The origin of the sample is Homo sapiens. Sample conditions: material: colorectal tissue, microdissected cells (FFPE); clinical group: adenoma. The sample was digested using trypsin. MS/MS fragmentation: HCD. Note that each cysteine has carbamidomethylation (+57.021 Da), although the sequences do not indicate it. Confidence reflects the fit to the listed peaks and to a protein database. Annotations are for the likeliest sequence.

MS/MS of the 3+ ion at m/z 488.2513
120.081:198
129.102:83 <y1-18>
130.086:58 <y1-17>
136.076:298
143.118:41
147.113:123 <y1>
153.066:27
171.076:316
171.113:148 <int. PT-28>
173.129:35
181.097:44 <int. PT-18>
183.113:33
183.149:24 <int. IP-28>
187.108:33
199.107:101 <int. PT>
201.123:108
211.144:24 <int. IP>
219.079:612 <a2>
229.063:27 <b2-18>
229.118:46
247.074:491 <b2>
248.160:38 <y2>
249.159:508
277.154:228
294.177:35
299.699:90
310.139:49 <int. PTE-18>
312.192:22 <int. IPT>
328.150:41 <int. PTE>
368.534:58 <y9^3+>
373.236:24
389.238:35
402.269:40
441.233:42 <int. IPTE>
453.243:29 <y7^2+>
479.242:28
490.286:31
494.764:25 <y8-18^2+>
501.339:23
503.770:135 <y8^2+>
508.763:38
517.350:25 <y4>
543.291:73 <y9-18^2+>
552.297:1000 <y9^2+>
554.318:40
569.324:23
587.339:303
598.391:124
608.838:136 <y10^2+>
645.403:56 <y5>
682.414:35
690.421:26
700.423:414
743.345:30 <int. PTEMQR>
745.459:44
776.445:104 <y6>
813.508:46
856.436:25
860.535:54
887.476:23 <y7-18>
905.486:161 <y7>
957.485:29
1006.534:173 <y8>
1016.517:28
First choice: DMIPTEMQRLTK (99%)
PTMs: none
Intensity explained: 54%
Bonds covered: 9 of 11
Source protein: Rho guanine nucleotide exchange factor 1 (ARHGEF1, Q92888)
Organism: Homo sapiens
Neutral mass: 1461.732 Da
Order not fixed by the main ion series: D1-M2, R9-L10